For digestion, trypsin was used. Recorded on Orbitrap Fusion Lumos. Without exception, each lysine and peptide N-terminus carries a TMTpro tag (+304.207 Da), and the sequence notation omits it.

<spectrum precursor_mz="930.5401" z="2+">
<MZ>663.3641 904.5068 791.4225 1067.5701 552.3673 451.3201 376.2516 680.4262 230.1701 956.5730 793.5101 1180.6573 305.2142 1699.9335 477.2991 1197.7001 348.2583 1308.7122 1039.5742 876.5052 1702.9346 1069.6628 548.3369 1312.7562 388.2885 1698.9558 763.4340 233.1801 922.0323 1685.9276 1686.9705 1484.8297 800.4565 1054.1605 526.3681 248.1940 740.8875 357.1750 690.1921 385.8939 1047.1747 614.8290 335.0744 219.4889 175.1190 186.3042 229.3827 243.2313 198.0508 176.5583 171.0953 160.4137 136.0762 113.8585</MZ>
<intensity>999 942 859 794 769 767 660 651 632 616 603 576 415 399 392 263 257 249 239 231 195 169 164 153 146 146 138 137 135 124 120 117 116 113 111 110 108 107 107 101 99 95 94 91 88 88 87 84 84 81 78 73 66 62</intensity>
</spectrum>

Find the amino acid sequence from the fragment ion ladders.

The neutral mass is 1859.066 Da for the 2+ precursor at m/z 930.5401.

y ladder from the C-terminus, baseline water + proton = 19.018:
y1 451.3201: +432.3023 = K(+304.21)
y2 552.3673: +101.0472 = T
y3 680.4262: +128.0589 = Q
y4 793.5101: +113.0839 = L/I
y5 956.5730: +163.0629 = Y
y6 1069.6628: +113.0898 = L/I
y? 1484.8297: +415.1669 = an unread stretch
Delta (MH+ - last y): 375.24 = A with the terminal +304.21

b series, read from the N-terminus, starting from a proton (1.007):
b1 376.2516: +375.2443 = A with the terminal +304.21
b2 477.2991: +101.0475 = T
b3 548.3369: +71.0378 = A
b4 663.3641: +115.0272 = D
b5 791.4225: +128.0584 = Q
b6 904.5068: +113.0843 = L/I
b7 1067.5701: +163.0633 = Y
b8 1180.6573: +113.0872 = L/I
b9 1308.7122: +128.0549 = Q
Spacing between the final b ion and MH+ minus water: 533.35 = a mass that would fit K(+304.21) + T

Match = ATADQLYLQTK, mass (calc.) = 1859.065 Da. The masses do not tell L from I, so that choice is not read from the ladders.

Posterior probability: 99%
Peak annotations:
mz,ion
451.3201,y1
552.3673,y2
680.4262,y3
793.5101,y4
956.5730,y5
1069.6628,y6
1484.8297,y10
376.2516,b1
477.2991,b2
548.3369,b3
663.3641,b4
791.4225,b5
904.5068,b6
1067.5701,b7
1180.6573,b8
1308.7122,b9
348.2583,a1
1039.5742,a7
922.0323,precursor-NH3++
357.1750,int(DQL)
136.0762,Y immonium
305.2142,tag ion